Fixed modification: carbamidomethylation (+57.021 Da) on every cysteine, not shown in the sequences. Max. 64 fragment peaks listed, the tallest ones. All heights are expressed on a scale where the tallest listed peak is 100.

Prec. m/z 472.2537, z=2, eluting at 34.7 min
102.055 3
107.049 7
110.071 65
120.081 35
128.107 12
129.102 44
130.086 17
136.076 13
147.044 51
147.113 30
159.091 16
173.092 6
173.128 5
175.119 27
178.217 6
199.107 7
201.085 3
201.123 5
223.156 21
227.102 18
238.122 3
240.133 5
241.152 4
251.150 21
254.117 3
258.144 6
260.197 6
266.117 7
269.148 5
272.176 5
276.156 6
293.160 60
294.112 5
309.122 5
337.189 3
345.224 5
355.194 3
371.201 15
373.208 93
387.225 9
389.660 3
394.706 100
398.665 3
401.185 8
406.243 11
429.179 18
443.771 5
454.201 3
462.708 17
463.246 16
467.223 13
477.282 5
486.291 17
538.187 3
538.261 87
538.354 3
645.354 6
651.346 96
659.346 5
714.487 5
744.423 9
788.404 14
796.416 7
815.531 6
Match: (+42.01)-IHLAYER, 85%
Elemental formula: C43H66N12O12; Calculated mass: 942.4923 Da; Mass error: +0.6 ppm; Cleavages seen: 5 of 6; Neutral mass: 942.493 Da; Order taken from the database: Y5-E6
Peaks accounted for: 102.06 [imm(E)], 110.07 [imm(H)], 128.11 [a1], 136.08 [imm(Y)], 175.12 [y1], 223.16 [int. HL-CO], 251.15 [int. HL], 293.16 [b2], 394.71 [y6 2+], 406.24 [b3], 463.25 [precursor-H2O 2+], 467.22 [y3], 477.28 [b4], 538.26 [y4], 651.35 [y5], 788.40 [y6]

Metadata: The sample: run type: standard; material: synthetic tryptic peptide pool. Instrument used: Orbitrap Fusion ETD. Fragmentation used: HCD. No biological sample was used; the peptides were synthesised.